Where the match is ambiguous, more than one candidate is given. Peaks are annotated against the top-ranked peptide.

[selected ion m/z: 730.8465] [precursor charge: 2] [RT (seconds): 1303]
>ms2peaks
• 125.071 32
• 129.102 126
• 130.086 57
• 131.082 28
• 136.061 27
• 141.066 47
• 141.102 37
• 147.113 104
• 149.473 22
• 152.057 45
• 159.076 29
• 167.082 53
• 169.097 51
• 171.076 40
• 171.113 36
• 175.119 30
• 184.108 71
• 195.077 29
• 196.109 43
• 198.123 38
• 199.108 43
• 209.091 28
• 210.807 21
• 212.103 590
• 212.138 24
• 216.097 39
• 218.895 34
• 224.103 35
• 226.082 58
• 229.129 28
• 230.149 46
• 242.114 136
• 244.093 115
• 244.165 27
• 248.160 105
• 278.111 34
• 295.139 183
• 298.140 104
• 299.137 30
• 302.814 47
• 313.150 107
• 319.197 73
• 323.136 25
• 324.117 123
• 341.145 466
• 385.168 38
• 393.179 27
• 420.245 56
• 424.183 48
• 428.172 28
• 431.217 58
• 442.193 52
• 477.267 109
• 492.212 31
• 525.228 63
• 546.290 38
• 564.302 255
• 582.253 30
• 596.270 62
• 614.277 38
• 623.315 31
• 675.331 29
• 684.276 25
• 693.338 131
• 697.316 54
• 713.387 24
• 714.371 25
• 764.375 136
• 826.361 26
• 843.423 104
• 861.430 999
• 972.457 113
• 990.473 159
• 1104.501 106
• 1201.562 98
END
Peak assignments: 147.113 = y1 | 248.160 = y2 | 319.197 = y3 | 420.245 = y4 | 477.267 = y5 | 564.302 = y6 | 693.338 = y7 | 764.375 = y8 | 861.430 = y9 | 431.217 = y9(2+) | 990.473 = y10 | 1201.562 = y12 | 159.076 = b2 | 697.316 = b7 | 129.102 = y1-H2O | 130.086 = y1-NH3 | 230.149 = y2-H2O | 546.290 = y6-H2O | 675.331 = y7-H2O | 843.423 = y9-H2O | 972.457 = y10-H2O | 141.066 = b2-H2O | 242.114 = b3-H2O | 582.253 = b6-H2O | 131.082 = a2 | 141.102 = int PA-CO | 169.097 = int PA | 171.113 = int TP-CO | 184.108 = int PN-CO | 199.108 = int TP | 212.103 = int PN | 216.097 = int NE-CO | 226.082 = int NE-H2O | 244.093 = int NE | 295.139 = int TPN-H2O | 298.140 = int EPA | 313.150 = int TPN | 323.136 = int PNE-H2O | 341.145 = int PNE | 442.193 = int TPNE
Peptide: ASTPNEPAESGTATK
Confidence: 99%
Precursor error: -0.4 ppm; Matched intensity: 79%; Backbone bonds with an ion: 12 of 14; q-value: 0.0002; Neutral mass: 1459.678 Da

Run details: Protein digestion was performed with trypsin. Acquisition was done on Q Exactive HF.